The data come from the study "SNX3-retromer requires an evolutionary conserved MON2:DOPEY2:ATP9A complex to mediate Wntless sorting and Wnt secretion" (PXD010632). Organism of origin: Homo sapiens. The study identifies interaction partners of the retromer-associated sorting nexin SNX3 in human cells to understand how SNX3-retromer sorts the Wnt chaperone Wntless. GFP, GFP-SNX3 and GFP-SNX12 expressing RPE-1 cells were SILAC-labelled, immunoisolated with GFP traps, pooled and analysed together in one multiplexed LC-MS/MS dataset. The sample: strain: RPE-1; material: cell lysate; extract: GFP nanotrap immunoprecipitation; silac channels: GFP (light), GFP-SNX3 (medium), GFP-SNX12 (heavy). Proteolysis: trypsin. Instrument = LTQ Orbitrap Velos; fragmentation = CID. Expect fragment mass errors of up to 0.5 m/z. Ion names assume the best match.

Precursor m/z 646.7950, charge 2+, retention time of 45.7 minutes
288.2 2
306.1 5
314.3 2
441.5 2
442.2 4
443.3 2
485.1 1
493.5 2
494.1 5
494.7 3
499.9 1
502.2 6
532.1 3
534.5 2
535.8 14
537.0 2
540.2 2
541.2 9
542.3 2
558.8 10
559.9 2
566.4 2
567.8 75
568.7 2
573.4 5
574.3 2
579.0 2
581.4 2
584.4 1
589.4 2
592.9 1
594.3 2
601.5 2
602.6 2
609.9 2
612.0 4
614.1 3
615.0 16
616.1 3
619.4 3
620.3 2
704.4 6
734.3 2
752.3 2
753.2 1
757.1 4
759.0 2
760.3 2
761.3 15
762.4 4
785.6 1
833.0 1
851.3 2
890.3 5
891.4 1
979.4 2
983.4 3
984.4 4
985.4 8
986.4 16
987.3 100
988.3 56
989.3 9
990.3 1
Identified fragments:
987.3: y8
567.8: y9²⁺
988.3: y8 13C
761.3: y6
558.8: y9-H2O²⁺
541.2: y4
704.4: y5
890.3: y7
306.1: b3
762.4: y6 13C
442.2: y3
532.1: b5
542.3: y4 13C
851.3: b8
752.3: b7
589.4: b6
891.4: y7 13C
Candidate peptides: {"SAM[Oxidation]PEGYVQER[Label:13C(6)15N(4)]": "secure"}
PTMs: oxidation on M3 and a heavy SILAC label on R11
Calculated mass: 1291.5742 Da
Mass error: +0.9 ppm
Share of listed intensity explained: 65%
Bond coverage: 7 of 10
From protein: Green fluorescent protein (GFP, P42212)
Taxon: Aequorea victoria
Neutral mass: 1291.575 Da